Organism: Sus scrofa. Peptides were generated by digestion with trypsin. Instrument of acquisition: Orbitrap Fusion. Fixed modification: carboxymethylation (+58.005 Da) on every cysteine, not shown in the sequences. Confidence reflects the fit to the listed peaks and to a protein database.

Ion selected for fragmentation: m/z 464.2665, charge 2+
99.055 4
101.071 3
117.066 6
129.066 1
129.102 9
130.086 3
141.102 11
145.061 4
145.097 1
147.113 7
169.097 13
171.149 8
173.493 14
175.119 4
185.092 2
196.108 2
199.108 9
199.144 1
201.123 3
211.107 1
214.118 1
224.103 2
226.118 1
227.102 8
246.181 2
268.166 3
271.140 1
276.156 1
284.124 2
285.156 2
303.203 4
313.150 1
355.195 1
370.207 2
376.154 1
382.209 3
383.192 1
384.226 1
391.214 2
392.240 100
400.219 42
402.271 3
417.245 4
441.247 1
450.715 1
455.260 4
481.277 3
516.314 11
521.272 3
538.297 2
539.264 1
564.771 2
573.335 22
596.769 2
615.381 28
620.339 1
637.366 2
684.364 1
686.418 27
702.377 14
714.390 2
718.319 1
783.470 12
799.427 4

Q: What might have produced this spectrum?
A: {"GSPAVNVGVK": "99%"}

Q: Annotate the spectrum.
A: 117.066 -> a2 | 129.102 -> y1-H2O | 130.086 -> y1-NH3 | 141.102 -> internal PA-CO | 145.061 -> b2 | 147.113 -> y1 | 169.097 -> internal PA | 185.092 -> internal SP | 214.118 -> a3 | 224.103 -> b3-H2O | 246.181 -> y2 | 268.166 -> internal PAV | 271.140 -> internal NVG | 285.156 -> a4 | 303.203 -> y3 | 313.150 -> b4 | 355.195 -> internal SPAV | 370.207 -> internal VNVG | 382.209 -> internal PAVN | 384.226 -> internal AVNV | 392.240 -> y8++ | 402.271 -> y4 | 455.260 -> prec-H2O++ | 481.277 -> internal PAVNV | 516.314 -> y5 | 538.297 -> internal PAVNVG | 615.381 -> y6 | 686.418 -> y7 | 783.470 -> y8
Probable second peptide in the scan: GAPEGVIER [z=2] - 129.066 -> b2 | 175.119 -> y1 | 226.118 -> b3 | 417.245 -> y3 | 573.335 -> y5 | 702.377 -> y6 | 799.427 -> y7